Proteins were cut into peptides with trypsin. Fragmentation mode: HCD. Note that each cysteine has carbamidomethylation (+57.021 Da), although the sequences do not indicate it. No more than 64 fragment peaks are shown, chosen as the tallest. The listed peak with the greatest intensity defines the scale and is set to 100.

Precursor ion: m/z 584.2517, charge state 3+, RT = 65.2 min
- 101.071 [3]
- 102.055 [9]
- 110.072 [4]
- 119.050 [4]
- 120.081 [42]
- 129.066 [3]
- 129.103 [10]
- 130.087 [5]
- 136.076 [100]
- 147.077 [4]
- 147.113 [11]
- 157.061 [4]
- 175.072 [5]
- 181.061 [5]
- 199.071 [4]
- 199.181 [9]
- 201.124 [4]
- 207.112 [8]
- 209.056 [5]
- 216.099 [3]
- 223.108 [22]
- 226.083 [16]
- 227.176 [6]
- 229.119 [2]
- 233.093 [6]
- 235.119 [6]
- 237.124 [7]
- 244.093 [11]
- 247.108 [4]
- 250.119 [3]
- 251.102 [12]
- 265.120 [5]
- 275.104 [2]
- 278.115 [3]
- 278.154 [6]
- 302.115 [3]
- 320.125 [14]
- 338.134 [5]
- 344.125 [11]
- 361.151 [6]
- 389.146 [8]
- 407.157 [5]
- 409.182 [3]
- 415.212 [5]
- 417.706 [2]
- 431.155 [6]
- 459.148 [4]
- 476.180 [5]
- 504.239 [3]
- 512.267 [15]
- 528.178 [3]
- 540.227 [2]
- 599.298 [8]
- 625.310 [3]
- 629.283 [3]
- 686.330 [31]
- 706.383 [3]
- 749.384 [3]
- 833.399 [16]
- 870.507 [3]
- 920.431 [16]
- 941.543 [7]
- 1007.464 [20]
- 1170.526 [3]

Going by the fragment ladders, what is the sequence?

Neutral precursor mass: 1749.733 Da, from m/z 584.2517 at charge 3+.

y series, read from the C-terminus, starting from water plus a proton (19.018):
y1 147.113: +128.095 = K
y2 278.154: +131.041 = M
y3 415.212: +137.058 = H
y4 512.267: +97.055 = P
y5 599.298: +87.031 = S
y6 686.330: +87.032 = S
y7 833.399: +147.069 = F
y8 920.431: +87.032 = S
y9 1007.464: +87.033 = S
y10 1170.526: +163.062 = Y
From the last y ion to the whole peptide (MH+): 580.21 = an unresolved gap

The b ions, taken from the N-terminus, build up from a proton (1.007):
b2 244.093: +243.086 = a mass that would fit D + Q, or E + N, or G + W
b3 407.157: +163.064 = Y

The complement of y 1170.526 lies 174.06 from b 407.157: a mass that would fit S + S

Result: <243.086>Y<174.06>YSSFSSPHMK, incomplete where a mass is shown.

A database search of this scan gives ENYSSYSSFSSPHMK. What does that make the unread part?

- EN: calculated 243.086, observed 243.086
- SS: calculated 174.064, observed 174.06
The whole peptide comes to 1749.730 Da, against 1749.733 measured.

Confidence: 99%
Ions assigned:
m/z 102.055: a1
m/z 110.072: immonium H
m/z 120.081: immonium F
m/z 129.103: y1-H2O
m/z 130.087: y1-NH3
m/z 136.076: immonium Y
m/z 147.077: internal SS-CO
m/z 147.113: y1
m/z 157.061: internal SS-H2O
m/z 175.072: internal SS
m/z 216.099: a2
m/z 223.108: internal YS-CO
m/z 226.083: b2-H2O
m/z 233.093: internal YS-H2O
m/z 235.119: internal PH
m/z 244.093: b2
m/z 250.119: internal NY-CO
m/z 251.102: internal YS
m/z 278.115: internal NY
m/z 278.154: y2
m/z 320.125: internal YSS-H2O
m/z 338.134: internal YSS
m/z 389.146: b3-H2O
m/z 407.157: b3
m/z 409.182: internal SSPH
m/z 415.212: y3
m/z 476.180: b4-H2O
m/z 504.239: y9++
m/z 512.267: y4
m/z 599.298: y5
m/z 629.283: y11++
m/z 686.330: y6
m/z 833.399: y7
m/z 920.431: y8
m/z 1007.464: y9
m/z 1170.526: y10